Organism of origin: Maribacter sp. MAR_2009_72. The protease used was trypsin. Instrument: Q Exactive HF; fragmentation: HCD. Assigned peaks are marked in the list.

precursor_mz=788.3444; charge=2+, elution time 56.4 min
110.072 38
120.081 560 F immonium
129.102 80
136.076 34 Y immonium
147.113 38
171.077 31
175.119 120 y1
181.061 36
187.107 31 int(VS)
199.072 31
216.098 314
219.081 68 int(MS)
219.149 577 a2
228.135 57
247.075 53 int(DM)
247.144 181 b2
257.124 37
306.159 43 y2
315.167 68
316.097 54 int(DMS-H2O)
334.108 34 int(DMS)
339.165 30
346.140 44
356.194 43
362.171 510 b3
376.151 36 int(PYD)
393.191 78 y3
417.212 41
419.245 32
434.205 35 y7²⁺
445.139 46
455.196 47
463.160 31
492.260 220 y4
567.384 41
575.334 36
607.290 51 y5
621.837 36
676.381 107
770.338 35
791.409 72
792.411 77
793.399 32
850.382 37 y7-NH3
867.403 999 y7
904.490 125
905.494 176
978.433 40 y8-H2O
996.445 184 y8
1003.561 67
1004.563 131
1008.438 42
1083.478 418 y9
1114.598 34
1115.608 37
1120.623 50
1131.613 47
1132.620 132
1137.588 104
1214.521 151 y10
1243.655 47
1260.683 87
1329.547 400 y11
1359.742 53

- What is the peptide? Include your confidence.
  1) FVDMSEPYDVSMR: 99%

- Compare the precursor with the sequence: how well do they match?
  m/z (calc) = 788.3445; error = -0.2 ppm.

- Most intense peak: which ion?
  That peak, m/z 867.403, is y7: the last 7 residues (PYDVSMR), charge 1+.